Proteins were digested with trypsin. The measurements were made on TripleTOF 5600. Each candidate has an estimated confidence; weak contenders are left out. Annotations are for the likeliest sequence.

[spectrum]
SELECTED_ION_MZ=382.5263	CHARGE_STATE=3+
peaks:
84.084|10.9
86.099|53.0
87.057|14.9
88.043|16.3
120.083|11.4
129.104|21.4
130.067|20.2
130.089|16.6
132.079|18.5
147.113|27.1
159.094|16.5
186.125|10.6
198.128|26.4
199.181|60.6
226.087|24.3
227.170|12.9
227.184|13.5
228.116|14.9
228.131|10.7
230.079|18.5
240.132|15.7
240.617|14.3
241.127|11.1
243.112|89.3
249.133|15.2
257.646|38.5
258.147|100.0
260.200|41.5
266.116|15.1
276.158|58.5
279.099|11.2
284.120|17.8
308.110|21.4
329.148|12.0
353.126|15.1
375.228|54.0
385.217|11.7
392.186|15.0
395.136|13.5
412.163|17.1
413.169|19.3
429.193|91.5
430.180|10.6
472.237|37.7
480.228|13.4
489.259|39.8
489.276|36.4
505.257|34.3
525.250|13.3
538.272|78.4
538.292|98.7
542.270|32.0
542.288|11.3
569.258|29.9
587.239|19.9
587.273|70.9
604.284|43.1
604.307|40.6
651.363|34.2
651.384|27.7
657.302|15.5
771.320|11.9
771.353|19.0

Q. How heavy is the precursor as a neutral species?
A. Computed: 1144.557 Da. Method: (m/z − 1.00728) × 3.

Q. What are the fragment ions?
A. 86.099 -> immonium L/I, 87.057 -> a1+, 129.104 -> y1-H2O+, 130.067 -> y2-NH3++, 130.089 -> y1-NH3+, 147.113 -> y1+, 159.094 -> immonium W, 226.087 -> b2-NH3+, 230.079 -> int(DN), 243.112 -> b2+, 258.147 -> y2-H2O+, 276.158 -> y2+, 329.148 -> int(DNV), 375.228 -> y3+, 412.163 -> b3-NH3+, 429.193 -> b3+, 472.237 -> y4-NH3+, 489.259 -> y4+, 525.250 -> b4-NH3+, 542.270 -> b4+, 587.273 -> y5-NH3+, 604.284 -> y5+, 657.302 -> b5+, 771.353 -> b6+

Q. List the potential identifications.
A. NQWIDNVEK
How sure: 99%